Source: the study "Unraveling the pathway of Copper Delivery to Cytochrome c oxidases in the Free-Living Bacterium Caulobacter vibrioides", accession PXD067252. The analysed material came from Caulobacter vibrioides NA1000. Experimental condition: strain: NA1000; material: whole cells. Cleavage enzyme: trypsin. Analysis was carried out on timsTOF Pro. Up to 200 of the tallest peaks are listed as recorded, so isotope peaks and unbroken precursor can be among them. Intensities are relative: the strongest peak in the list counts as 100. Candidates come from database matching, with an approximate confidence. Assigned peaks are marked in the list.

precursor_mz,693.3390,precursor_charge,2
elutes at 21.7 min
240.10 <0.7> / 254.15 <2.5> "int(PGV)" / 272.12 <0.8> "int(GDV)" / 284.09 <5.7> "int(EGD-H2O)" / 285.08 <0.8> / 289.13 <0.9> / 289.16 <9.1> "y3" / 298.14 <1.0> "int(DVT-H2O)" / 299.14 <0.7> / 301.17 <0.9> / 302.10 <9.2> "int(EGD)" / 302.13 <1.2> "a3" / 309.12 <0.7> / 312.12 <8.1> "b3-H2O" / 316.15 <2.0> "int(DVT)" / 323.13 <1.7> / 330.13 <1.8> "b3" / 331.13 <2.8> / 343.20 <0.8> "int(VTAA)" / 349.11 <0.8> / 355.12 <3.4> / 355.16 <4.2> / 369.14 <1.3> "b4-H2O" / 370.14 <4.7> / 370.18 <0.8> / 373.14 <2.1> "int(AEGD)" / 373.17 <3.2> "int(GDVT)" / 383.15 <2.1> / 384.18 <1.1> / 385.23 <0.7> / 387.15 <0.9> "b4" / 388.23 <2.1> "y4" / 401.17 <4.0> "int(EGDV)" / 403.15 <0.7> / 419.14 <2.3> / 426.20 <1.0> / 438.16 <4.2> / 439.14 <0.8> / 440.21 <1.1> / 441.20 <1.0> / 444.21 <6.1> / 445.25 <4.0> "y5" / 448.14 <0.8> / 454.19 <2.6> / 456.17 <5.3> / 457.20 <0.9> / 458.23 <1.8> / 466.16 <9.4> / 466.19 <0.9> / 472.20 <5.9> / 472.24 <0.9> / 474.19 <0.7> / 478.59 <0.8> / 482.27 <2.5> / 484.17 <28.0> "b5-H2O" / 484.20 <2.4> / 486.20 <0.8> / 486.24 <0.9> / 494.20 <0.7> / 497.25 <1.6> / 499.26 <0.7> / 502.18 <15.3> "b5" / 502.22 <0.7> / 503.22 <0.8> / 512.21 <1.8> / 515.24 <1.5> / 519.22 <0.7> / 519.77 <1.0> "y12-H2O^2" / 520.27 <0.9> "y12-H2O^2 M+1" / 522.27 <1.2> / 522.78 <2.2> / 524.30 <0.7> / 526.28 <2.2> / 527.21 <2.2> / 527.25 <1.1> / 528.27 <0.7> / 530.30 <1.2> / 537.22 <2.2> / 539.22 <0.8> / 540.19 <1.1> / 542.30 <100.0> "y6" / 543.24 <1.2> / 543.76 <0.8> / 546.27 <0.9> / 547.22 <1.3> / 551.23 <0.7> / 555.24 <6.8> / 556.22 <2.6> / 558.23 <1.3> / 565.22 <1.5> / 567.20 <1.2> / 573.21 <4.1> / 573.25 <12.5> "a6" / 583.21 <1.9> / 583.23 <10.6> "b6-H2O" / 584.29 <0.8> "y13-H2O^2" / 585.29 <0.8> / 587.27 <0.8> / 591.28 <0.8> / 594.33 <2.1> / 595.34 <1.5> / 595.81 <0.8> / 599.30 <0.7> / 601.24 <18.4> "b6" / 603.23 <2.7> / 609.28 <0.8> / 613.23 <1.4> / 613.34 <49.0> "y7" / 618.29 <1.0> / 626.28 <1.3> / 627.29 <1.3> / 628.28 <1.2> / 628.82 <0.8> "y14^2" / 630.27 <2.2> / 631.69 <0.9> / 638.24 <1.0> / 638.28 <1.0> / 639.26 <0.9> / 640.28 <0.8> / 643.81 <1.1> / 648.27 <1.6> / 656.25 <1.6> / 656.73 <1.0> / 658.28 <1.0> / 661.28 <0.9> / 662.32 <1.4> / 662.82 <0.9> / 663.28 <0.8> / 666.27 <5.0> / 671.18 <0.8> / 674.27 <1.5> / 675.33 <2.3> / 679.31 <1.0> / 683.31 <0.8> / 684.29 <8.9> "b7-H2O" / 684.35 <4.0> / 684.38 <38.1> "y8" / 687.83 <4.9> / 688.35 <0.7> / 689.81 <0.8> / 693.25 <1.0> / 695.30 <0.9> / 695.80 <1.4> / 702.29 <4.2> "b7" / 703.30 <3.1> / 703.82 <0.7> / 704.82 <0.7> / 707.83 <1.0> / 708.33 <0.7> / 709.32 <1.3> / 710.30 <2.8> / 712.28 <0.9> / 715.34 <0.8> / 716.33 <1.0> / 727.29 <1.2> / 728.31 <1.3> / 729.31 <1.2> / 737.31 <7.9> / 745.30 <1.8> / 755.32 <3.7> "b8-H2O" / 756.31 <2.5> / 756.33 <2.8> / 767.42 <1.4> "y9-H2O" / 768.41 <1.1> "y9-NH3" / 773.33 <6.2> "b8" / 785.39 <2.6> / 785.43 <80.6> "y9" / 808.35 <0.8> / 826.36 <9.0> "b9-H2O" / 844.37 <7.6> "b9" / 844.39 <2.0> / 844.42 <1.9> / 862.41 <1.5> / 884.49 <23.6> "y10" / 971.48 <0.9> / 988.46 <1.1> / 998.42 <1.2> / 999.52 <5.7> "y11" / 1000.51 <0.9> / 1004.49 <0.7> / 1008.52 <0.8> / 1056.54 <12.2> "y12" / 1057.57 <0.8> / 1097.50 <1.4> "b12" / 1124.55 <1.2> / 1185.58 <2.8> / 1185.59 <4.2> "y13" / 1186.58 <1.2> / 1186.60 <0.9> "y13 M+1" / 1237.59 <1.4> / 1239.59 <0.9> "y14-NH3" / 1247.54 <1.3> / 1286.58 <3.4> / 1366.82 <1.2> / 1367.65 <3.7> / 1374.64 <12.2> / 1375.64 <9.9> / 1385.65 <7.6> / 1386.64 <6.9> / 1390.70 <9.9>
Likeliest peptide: EAEGDVTAAPGVGGR [almost certain]
Precursor mass error: +3.7 ppm; Backbone bonds with an ion: 12 of 14; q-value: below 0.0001; Source protein: Methionine import ATP-binding protein MetN (metN, Q9A502); Residues: 241-255; Protein's organism: Caulobacter vibrioides; Observed mass: 1384.663 Da